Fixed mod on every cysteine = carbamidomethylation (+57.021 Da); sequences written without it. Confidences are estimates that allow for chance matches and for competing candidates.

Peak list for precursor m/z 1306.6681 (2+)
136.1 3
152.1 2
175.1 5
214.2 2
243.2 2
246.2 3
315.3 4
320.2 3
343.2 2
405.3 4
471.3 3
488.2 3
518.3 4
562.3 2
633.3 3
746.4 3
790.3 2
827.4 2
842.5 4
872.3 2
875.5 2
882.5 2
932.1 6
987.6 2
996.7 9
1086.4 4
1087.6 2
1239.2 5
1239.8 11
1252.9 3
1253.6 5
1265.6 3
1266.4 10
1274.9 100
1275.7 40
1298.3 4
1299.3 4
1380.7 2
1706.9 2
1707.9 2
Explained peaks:
- 175.1: y1 +R
- 246.2: y2 +A
- 488.2: y5 +GAN
- 872.3: y9
- 214.2: b2 +VN
- 315.3: b3 +T
- 842.5: b7
- 996.7: b9 +PG
- 343.2: y3-17
- 471.3: y5-17
- 1380.7: a14
Top candidate: VNTIEERPGGAANVAM(ox)NIASLGANAR
Assignment confidence: 90%
Runners-up: nothing close
Mods: oxidation on M16; Share of listed intensity explained: 14%; Cleavages seen: 8 of 25; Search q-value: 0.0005; Order not shown by the fragments: V1-N2, I4-R7, P8-G9, G10-N17, I18-L21, G22-N24

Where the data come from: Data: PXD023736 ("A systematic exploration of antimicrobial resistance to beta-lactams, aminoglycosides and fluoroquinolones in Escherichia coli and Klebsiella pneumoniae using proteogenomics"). Taxon: Escherichia coli. Sample details: material: cell pellet; medium: Mueller-Hinton II broth; time: overnight culture. The peptides come from proteins digested with trypsin. Recorded with HCD fragmentation (instrument: Orbitrap Fusion Lumos). The fragment scans are low resolution (about ±0.5 m/z).